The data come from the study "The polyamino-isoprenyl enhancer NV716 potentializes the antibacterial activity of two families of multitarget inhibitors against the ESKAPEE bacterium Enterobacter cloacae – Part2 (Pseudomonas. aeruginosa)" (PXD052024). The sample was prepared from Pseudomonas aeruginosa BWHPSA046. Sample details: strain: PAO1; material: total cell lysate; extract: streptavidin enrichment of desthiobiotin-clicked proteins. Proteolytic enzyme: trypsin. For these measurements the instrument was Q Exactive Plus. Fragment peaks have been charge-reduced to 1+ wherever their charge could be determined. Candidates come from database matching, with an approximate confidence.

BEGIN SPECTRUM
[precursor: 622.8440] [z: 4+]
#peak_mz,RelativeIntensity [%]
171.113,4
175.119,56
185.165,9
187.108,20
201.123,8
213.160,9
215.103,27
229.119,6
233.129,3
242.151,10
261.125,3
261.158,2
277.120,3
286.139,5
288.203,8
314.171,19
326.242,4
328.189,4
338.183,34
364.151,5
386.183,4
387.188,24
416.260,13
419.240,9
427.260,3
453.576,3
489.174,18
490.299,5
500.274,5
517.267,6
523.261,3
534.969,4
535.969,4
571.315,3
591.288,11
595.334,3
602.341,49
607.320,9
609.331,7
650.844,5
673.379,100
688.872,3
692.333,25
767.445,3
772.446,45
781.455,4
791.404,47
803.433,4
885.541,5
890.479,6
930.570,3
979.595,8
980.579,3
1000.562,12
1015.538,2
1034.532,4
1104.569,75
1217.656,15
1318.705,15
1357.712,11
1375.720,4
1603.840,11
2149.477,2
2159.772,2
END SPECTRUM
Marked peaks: y1 at 175.12, y2 at 288.20, y3 at 416.26, y4 at 602.34, y5 at 673.38, y6 at 772.45, y7 at 885.54, y8 at 1000.56, b2 at 242.15, b5 at 607.32, b7 at 803.43, b9^2 at 517.27, b10 at 1104.57, b11 at 1217.66, b11^2 at 609.33, b12 at 1318.71, b13 at 1375.72, b15 at 1603.84, b12-H2O^2 at 650.84, b13-H2O at 1357.71, int. GL at 171.11, int. LV-CO at 185.17, int. VT at 201.12, int. LV at 213.16, int. VE at 229.12, int. GLD at 286.14, int. EAI at 314.17, int. DLV at 328.19, int. AWQ at 386.18, int. TGLD at 387.19
Best match: LQVEHPVTEAITGLDLVAWQIR
Probability: 99%
Chemical formula: C113H182N30O33
Precursor error: -0.7 ppm
Share of listed intensity explained: 66%
Backbone bonds with an ion: 16 of 21
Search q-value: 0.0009
Measured neutral mass: 2487.347 Da
Order not shown by the fragments: L1-Q2, V3-H5, P6-V7, T8-E9